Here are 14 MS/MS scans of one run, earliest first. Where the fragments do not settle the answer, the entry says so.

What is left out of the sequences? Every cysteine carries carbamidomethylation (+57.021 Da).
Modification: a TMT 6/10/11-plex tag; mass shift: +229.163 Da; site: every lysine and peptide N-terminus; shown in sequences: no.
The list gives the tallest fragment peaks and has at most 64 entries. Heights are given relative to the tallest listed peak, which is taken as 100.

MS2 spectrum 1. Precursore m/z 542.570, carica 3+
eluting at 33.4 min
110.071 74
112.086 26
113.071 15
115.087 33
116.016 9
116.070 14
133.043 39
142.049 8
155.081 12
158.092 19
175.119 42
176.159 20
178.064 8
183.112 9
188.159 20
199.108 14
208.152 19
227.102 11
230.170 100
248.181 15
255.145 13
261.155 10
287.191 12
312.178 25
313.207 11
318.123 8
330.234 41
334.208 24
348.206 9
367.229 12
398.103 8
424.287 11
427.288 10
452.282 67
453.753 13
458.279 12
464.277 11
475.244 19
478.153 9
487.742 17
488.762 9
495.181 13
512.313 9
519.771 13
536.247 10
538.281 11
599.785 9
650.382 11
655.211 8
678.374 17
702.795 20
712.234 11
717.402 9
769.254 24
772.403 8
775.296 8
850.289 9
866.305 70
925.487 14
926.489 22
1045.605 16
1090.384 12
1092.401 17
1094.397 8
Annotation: imm(R-NH3) (112.086); imm(C(cam)) (133.043); y1-NH3 (158.092); y1 (175.119); whole tag (230.170); y2-NH3 (318.123); y3-NH3 (478.153); y3 (495.181); y4 (655.211); y5 (712.234); y6 (769.254); y7 (866.305); y9 (1092.401)
Putative peptide: M(ox)RPEPGGCCCR picked at isotope +1, very likely, 90%
Elemental formula: C59[13C]4H106N21[15N]O20S4

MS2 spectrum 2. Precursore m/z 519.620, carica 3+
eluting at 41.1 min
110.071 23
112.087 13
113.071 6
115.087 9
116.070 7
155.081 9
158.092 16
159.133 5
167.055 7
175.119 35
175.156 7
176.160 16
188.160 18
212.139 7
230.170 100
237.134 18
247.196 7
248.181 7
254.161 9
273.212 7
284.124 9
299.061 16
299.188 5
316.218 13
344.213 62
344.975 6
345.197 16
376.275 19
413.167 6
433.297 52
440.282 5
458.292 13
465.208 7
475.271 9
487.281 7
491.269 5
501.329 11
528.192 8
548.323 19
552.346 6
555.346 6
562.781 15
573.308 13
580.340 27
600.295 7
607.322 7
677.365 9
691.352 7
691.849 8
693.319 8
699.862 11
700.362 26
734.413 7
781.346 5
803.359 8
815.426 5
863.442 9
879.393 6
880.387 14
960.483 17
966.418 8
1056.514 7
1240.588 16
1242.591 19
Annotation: imm(R-NH3) (112.087); whole tag (230.170); int. PGE (284.124); b3^2 (299.188); a1 (316.218); b1 (344.213); y1 (376.275); int. PGEE (413.167); y2 (433.297); int. PGEEN(deam) (528.192); y3 (548.323); b8^2 (562.781); b3-NH3 (580.340); y9^2 (607.322); y4 (677.365); b5-NH3 (734.413); y7 (960.483)
Putative peptide: NPRPGEEN(deam)GK, near certain, 99%
Elemental formula: C60[13C]8H111N17[15N]2O22

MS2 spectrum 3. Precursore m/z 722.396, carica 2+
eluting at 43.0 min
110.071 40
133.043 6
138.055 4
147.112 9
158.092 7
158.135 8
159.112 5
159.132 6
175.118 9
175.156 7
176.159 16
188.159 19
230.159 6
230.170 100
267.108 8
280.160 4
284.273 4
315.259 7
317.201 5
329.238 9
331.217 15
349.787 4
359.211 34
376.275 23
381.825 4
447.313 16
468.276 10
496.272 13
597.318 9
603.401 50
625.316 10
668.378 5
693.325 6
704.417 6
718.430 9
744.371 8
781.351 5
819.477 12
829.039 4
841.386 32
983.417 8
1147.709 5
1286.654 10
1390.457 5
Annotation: imm(H) (110.071); whole tag (230.170); int. HE (267.108); a1 (331.217); b1 (359.211); y1 (376.275); y2 (447.313); a2 (468.276); b2 (496.272); a3 (597.318); y4 (603.401); b3 (625.316); y5 (718.430); y6 (819.477); b5 (841.386)
Putative peptide: EHETN(deam)GVAK, near certain, 99%
Elemental formula: C56[13C]8H104N14[15N]2O21

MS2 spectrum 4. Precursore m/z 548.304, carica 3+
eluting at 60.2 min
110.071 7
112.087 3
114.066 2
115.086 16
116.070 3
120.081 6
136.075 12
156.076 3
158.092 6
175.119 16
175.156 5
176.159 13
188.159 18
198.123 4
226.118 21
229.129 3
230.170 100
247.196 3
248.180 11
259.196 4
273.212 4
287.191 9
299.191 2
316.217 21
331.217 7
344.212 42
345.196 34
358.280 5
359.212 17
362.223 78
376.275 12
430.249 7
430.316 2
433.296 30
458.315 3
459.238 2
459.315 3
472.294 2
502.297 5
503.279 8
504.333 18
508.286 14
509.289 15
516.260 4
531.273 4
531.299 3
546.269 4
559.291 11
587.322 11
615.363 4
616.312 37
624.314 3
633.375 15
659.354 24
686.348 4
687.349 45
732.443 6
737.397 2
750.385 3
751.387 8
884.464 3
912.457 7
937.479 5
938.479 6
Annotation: imm(R-NH3) (112.087); y1-NH3 (158.092); y1 (175.119); y2-NH3 (229.129); whole tag (230.170); a1 (316.217); b1 (344.212); b2 (459.238); b3 (546.269); b4 (659.354)
Putative peptide: NDSLVTPSPQQAR picked at isotope +1, likely, 70%

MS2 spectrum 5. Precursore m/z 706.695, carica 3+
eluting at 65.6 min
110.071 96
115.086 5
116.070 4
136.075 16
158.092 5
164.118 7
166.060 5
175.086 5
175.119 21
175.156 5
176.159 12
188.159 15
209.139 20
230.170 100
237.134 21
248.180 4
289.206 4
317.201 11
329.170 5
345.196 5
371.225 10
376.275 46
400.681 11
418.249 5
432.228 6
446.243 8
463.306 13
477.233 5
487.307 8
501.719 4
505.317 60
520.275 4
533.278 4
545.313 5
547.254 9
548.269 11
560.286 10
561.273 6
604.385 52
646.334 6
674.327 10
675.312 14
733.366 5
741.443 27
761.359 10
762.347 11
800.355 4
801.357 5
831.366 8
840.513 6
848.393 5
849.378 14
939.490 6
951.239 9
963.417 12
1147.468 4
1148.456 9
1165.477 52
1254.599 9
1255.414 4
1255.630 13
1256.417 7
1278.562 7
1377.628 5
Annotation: imm(H) (110.071); int. VH-CO (209.139); whole tag (230.170); int. VH (237.134); a1 (289.206); b1 (317.201); y4^2 (371.225); y1 (376.275); a2 (418.249); b2 (446.243); y2-H2O (487.307); y2 (505.317); b3 (560.286); y3 (604.385); b4 (675.312); y4 (741.443); b5 (762.347); b6-H2O (831.366); y5 (840.513); b6 (849.378); b7 (963.417); b9-H2O (1147.468); b9-NH3 (1148.456); b9 (1165.477); b10 (1278.562); b11 (1377.628)
Putative peptide: SENN(deam)SSNSDIVHVEK, likely, 65%; SEN(deam)NSSNSDIVHVEK, long shot, 30%
The doubt is over which residue is modified.

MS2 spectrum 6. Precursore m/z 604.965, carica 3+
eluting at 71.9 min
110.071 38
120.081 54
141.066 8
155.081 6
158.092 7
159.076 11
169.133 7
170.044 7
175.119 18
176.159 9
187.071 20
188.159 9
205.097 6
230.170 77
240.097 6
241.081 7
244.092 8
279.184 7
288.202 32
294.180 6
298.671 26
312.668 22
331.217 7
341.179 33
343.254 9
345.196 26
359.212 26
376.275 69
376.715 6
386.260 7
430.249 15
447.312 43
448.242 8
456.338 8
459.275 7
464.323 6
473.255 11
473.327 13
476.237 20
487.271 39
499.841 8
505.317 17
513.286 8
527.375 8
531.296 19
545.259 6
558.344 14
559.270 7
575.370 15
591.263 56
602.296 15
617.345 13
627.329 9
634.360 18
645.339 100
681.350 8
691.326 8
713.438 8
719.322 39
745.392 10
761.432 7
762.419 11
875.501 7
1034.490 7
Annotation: imm(F) (120.081); whole tag (230.170); int. GEG (244.092); b1 (345.196); y1 (376.275); y2 (447.312); a2 (448.242); b2 (476.237); y3-NH3 (558.344); y3 (575.370); b3 (591.263); a4 (691.326); b4 (719.322); y5 (761.432)
Putative peptide: DMN(deam)QFGEGEQAK, near certain, 99%
Elemental formula: C71[13C]8H123N17[15N]2O27S

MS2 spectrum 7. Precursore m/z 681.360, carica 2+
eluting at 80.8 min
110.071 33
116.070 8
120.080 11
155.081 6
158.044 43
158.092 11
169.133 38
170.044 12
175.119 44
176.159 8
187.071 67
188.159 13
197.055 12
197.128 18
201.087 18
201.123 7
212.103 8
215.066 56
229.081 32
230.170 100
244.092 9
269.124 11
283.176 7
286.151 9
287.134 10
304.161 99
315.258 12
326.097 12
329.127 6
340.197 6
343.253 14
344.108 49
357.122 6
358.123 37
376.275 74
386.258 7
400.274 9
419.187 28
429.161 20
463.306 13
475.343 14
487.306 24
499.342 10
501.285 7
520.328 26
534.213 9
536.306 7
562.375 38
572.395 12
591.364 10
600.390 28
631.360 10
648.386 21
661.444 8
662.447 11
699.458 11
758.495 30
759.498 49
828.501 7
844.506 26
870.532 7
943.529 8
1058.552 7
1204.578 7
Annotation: y1-NH3 (158.092); y1 (175.119); whole tag (230.170); y2-H2O (286.151); y2-NH3 (287.134); y2 (304.161); a1 (315.258); b1 (343.253); b2 (400.274); y3 (419.187); b3 (487.306); y4 (534.213); a4 (572.395); b4 (600.390); b5 (699.458); b6 (828.501); b7 (943.529); b8 (1058.552)
Putative peptide: LGSLVEN(deam)N(deam)ER, near certain, 99%
Elemental formula: C54[13C]4H97N14[15N]O22

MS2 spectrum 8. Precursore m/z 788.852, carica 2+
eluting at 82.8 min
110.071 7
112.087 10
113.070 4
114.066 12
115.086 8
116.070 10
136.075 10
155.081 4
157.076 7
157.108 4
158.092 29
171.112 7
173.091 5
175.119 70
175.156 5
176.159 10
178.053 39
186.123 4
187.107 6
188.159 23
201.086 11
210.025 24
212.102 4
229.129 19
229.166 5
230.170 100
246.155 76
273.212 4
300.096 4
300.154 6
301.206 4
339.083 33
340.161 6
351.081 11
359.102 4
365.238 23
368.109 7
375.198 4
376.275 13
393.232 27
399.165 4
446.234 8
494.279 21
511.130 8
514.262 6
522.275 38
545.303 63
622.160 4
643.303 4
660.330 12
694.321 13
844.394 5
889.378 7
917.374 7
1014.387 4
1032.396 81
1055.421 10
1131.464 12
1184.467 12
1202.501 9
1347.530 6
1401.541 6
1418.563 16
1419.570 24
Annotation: no assignments
Putative peptide: no peptide assigned

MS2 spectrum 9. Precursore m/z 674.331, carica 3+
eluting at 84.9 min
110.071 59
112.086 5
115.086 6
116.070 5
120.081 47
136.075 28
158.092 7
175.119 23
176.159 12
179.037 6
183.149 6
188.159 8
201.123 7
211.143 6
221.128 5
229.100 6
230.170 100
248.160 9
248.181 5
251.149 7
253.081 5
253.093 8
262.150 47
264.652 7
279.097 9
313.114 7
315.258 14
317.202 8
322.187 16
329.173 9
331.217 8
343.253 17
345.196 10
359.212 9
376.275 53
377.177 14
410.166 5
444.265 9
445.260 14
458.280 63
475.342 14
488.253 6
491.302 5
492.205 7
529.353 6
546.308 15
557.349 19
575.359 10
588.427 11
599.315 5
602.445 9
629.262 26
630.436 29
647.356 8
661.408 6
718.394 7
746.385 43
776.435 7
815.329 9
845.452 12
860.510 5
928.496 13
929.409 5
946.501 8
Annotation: imm(H) (110.071); imm(R-NH3) (112.086); imm(F) (120.081); y1-NH3 (158.092); y1 (175.119); whole tag (230.170); y2 (262.150); b1 (317.202); y3 (377.177); b2 (445.260); y4 (492.205); b3 (546.308); y5 (629.262); a5 (718.394); b5 (746.385); y7 (815.329); b6 (845.452); b7-H2O (928.496); b7 (946.501)
Putative peptide: SQTEAVTFLAN(deam)HDDSR, near certain, 98%
Elemental formula: C82[13C]4H134N23[15N]O32

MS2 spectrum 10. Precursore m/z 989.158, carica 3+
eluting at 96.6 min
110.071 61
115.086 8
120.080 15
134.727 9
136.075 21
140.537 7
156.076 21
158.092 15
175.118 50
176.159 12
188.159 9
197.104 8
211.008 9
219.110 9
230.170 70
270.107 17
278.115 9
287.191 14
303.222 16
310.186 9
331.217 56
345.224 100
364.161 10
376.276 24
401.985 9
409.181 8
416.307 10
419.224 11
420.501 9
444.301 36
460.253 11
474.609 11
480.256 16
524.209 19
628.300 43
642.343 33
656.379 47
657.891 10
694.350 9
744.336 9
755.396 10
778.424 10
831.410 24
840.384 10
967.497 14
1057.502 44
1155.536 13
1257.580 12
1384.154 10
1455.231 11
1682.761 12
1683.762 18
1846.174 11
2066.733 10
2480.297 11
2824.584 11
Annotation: imm(H) (110.071); imm(F) (120.080); y1-NH3 (158.092); y1 (175.118); whole tag (230.170); int. PN(deam)G (270.107); a1 (303.222); b1 (331.217); y3 (345.224); int. PEH (364.161); a2 (416.307); b2 (444.301); y4 (460.253); b10^2 (642.343); b4 (656.379); y6 (694.350); y7 (831.410); b7-NH3 (967.497); y9 (1057.502); y22^2 (1155.536); y11 (1257.580); y16 (1682.761); y16+i (1683.762)
Putative peptide: TLPN(deam)GRDALDGPAAEAEPEHSFDGLR, very likely, 90%
Elemental formula: C124[13C]4H198N35[15N]O45

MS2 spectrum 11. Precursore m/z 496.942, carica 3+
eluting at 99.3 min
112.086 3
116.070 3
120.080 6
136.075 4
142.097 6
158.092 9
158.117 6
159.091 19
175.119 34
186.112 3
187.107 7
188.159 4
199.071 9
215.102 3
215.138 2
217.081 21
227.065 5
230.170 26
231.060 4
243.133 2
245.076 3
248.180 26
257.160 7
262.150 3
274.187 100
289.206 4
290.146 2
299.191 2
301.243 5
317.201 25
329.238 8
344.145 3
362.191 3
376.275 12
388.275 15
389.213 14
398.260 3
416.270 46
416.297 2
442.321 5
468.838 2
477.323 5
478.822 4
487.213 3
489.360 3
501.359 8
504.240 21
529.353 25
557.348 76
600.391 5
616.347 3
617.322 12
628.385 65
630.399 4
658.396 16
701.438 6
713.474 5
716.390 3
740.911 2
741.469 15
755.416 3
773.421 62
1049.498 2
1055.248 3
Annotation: imm(R-NH3) (112.086); y1-NH3 (158.092); y1 (175.119); int. DV-CO (187.107); int. DV (215.102); int. IE-CO (215.138); int. ED-CO (217.081); int. ED-H2O (227.065); whole tag (230.170); int. N(deam)D (231.060); int. IE (243.133); int. ED (245.076); y2-NH3 (257.160); y2 (274.187); a1 (289.206); b1 (317.201); int. EDV (344.145); a2 (388.275); y3 (389.213); b2-H2O (398.260); b2 (416.270); y4-NH3 (487.213); a3 (501.359); y4 (504.240); b3 (529.353); y5 (617.322); a4 (630.399); b4 (658.396); y6 (716.390); b5-H2O (755.416); b5 (773.421)
Putative peptide: SVIEDVIN(deam)DVR, near certain, 99%
Elemental formula: C61[13C]4H110N15[15N]O23

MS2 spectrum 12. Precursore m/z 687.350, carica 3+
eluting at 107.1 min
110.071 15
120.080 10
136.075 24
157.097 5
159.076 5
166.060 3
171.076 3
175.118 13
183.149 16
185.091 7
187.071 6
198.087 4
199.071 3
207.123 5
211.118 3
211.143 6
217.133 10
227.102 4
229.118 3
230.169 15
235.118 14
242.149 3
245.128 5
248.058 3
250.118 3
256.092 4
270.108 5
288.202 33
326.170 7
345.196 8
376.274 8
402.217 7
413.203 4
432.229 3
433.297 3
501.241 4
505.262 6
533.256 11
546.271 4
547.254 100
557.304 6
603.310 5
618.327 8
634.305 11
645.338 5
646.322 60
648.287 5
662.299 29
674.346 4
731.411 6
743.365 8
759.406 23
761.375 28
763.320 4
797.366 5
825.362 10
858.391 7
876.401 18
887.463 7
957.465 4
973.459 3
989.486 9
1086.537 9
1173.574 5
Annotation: int. SP-CO (157.097); int. SA (159.076); int. PL-CO (183.149); int. SP (185.091); int. PL (211.143); int. LD (229.118); whole tag (230.169); int. LQ (242.149); int. PLD (326.170); b1 (345.196); int. SPLD (413.203); b2 (432.229); y14^3 (505.262); b3 (547.254); y5 (603.310); a4 (618.327); b4 (646.322); y6 (674.346); a5 (731.411); y7-H2O (743.365); b5 (759.406); y7 (761.375); y8-H2O (858.391); y8 (876.401); b6 (887.463); b7-NH3 (957.465); y9 (989.486); y10 (1086.537); y11 (1173.574)
Putative peptide: N(deam)SDVLQSPLDSAARDEL, near certain, 99%
Elemental formula: C83[13C]4H143N22[15N]O34

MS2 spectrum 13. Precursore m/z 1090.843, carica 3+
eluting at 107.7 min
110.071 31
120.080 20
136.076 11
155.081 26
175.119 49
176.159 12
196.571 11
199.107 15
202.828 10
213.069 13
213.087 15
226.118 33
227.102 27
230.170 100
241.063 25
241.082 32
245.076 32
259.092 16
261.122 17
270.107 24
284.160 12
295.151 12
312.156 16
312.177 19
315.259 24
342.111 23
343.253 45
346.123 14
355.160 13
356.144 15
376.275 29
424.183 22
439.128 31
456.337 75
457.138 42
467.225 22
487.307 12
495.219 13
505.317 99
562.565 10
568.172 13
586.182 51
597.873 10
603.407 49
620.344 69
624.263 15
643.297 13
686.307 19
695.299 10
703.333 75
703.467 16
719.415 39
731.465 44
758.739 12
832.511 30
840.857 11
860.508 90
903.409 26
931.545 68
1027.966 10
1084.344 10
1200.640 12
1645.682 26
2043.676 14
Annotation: imm(H) (110.071); imm(F) (120.080); imm(Y) (136.076); y1 (175.119); int. PGA (226.118); whole tag (230.170); int. PN(deam)G (270.107); y2-NH3 (295.151); y2 (312.177); a1 (315.259); b1 (343.253); int. PGAE (355.160); int. PEE (356.144); int. PN(deam)GPG (424.183); b2 (456.337); int. PN(deam)GPGA (495.219); b3 (603.407); y5-NH3 (686.307); y5 (703.333); a4 (703.467); b4 (731.465); a5 (832.511); b5 (860.508); y7 (903.409); b6 (931.545); b9 (1200.640); y13 (1645.682)
Putative peptide: ILFQEAPN(deam)GPGAEAPEEEEEAEPYMHR, very likely, 90%
Elemental formula: C140[13C]4H213N34[15N]O50S

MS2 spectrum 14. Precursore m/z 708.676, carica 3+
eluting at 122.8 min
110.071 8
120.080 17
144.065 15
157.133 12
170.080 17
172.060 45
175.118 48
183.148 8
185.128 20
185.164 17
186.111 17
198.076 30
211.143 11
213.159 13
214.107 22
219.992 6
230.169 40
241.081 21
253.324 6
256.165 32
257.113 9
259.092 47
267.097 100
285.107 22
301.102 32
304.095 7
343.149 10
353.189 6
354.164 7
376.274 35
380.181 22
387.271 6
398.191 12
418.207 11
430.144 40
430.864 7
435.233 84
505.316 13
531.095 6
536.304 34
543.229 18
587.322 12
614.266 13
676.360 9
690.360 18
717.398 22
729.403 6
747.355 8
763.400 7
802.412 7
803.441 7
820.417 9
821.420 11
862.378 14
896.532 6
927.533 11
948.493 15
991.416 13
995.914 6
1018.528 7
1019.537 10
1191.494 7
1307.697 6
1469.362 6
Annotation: y1 (175.118); whole tag (230.169); y3 (387.271); b3 (587.322); b4 (747.355); y7-NH3 (802.412); b5 (862.378); b6 (991.416); b8 (1191.494)
Putative peptide: EEVCDEEALLGM(ox)DLVR picked at isotope +1, likely, 65%

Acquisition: Derived from Homo sapiens. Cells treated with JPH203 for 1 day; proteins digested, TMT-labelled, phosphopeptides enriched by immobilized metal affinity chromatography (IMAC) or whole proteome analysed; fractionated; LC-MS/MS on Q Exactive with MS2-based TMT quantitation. The sample: strain: KKU-100; material: biliary tract cancer cells; extract: whole proteome. Cleaved with trypsin. What were the spectra measured on? Q Exactive.